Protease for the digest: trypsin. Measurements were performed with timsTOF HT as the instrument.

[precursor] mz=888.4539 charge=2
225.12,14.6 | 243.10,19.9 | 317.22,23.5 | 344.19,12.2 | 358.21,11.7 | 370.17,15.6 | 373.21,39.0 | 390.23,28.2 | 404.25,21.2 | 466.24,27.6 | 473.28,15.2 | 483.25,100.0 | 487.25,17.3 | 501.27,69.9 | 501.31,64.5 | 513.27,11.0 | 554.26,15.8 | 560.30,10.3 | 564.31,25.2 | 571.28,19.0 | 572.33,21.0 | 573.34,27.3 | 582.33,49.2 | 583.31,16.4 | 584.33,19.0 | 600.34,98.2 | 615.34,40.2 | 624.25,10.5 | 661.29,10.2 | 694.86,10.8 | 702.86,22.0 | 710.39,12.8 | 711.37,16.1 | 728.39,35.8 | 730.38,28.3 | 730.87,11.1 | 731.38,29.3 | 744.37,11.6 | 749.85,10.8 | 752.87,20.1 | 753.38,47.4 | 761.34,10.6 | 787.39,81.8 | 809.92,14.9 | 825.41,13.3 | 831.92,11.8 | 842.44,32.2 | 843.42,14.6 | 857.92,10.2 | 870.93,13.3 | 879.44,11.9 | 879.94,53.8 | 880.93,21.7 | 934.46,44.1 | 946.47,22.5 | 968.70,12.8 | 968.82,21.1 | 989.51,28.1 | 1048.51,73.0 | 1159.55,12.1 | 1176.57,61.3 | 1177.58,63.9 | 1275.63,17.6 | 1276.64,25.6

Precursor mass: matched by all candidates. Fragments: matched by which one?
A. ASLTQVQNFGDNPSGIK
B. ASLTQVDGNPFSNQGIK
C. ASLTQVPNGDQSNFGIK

Which one? A, ASLTQVQNFGDNPSGIK. b and y ion matches: 17 for A, 7 for B and 7 for C.

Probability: 99%
Explained peaks: 483.25 b5-H2O+, 600.34 b6+, 787.39 y8+, 1048.51 y10+, 501.27 b5+, 501.31 y5+, 1177.58 y11+ iso1, 1176.57 y11+, 879.94 precursor-NH3++, 582.33 b6-H2O+, 934.46 y9+, 615.34 y6+, 373.21 b4+, 728.39 b7+, 842.44 b8+, 730.38 y7+, 989.51 b9+, 1276.64 y12+ iso1, 317.22 y3+, 404.25 y4+, 752.87 y14++, 1275.63 y12+, 583.31 b6-NH3+, 711.37 b7-NH3+, 825.41 b8-NH3+, 710.39 b7-H2O+, 1159.55 y11-NH3+, 879.44 precursor-H2O++, 744.37 y14-NH3++